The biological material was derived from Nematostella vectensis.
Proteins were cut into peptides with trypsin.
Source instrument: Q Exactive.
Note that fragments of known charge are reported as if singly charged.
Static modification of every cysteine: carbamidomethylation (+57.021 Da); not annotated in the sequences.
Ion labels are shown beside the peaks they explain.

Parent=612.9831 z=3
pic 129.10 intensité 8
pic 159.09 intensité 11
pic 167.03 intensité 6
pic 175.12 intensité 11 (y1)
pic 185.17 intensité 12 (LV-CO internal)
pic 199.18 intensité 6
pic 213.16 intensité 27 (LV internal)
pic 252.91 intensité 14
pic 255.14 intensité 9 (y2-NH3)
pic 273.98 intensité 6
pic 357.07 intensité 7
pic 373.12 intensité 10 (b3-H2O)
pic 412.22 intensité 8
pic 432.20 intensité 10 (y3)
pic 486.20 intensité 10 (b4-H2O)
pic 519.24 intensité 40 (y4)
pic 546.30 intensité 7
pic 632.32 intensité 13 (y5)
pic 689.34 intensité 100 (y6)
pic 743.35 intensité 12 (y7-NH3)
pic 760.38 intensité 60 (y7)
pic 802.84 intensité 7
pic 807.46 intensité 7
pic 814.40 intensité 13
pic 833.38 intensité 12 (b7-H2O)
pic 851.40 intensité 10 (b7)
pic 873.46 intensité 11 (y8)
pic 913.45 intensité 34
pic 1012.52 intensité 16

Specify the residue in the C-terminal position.
Arginine, symbol R.

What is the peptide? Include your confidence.
ETCLVTFLLAGISCPR, 0.99

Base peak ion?
At m/z 689.34: y6, corresponding to the last 6 residues (GISCPR), charge 1+.

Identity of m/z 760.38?
Identity of m/z 760.38: y7 - the last 7 residues (AGISCPR), charge 1+.